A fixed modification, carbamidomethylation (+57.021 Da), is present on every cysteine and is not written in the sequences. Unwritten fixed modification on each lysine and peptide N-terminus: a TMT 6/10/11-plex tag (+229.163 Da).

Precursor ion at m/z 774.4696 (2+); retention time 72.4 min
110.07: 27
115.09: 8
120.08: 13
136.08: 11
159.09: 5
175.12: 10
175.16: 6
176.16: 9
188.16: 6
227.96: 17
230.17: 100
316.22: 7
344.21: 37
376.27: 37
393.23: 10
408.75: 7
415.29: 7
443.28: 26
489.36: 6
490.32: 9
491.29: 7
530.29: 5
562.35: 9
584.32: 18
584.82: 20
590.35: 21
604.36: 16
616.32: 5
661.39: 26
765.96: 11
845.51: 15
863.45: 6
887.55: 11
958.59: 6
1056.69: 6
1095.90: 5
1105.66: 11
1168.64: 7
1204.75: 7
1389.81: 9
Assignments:
* 376.27 = y1
* 490.32 = y2
* 604.36 = y3
* 887.55 = y6
* 958.59 = y7
* 1105.66 = y8
* 344.21 = b1
* 443.28 = b2
* 590.35 = b3
* 661.39 = b4
* 845.51 = b6
* 316.22 = a1
* 415.29 = a2
* 562.35 = a3
* 765.96 = precursor-NH3²⁺
* 120.08 = immonium F
* 230.17 = whole tag
Proposed sequence: NVFALAVNNK (prob. 0.99)
Backbone bonds with an ion: 8 of 9 | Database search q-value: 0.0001 | Protein match: Lethal (3) 72Dn, isoform B (l(3)72Dn, M9PFG1) | Location: 241-250 | Organism: Drosophila melanogaster | Observed mass: 1546.925 Da | Residues whose order the peaks leave open: L5-A6

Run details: The sample was obtained from Drosophila melanogaster. Recorded for this sample: material: embryos; time: 18-24 h after egg laying; extract: anti-HA immunoprecipitation; mixed conditions: BRWD3-HA IP and Oregon-R control IP, 3 replicates each. The proteins had been digested by trypsin. Mass spectrometer: Orbitrap Fusion. Fragmentation method: HCD.